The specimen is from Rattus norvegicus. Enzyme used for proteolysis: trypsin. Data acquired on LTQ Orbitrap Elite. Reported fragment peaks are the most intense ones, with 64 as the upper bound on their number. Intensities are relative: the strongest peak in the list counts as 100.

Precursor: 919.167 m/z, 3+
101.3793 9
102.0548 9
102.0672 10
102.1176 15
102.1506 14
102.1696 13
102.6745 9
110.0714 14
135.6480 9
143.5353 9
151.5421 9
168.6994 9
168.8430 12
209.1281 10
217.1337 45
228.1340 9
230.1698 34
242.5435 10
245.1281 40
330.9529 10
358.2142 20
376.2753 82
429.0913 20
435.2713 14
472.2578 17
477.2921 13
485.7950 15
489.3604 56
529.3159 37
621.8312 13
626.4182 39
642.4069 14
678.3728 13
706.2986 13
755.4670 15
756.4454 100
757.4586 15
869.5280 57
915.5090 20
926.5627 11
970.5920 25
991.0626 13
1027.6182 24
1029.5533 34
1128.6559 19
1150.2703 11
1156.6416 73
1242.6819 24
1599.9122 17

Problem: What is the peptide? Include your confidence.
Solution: [TMT6plex]-LGEINITGEPFLNVNC[Carbamidomethyl]EHIK[TMT6plex]
Reliability: 99%

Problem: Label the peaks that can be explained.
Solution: 102.0548 immonium E | 110.0714 immonium H | 217.1337 internal PF-28 | 228.1340 internal IN | 230.1698 tag ion | 245.1281 internal PF | 358.2142 internal PFL | 376.2753 y1 | 472.2578 internal PFLN | 489.3604 y2 | 529.3159 b3 | 621.8312 y8^2+ | 626.4182 y3 | 642.4069 b4 | 678.3728 y9^2+ | 755.4670 y4 | 756.4454 b5 | 869.5280 b6 | 915.5090 y5 | 970.5920 b7 | 1027.6182 b8 | 1029.5533 y6 | 1128.6559 a9 | 1156.6416 b9

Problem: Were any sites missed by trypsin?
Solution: Zero.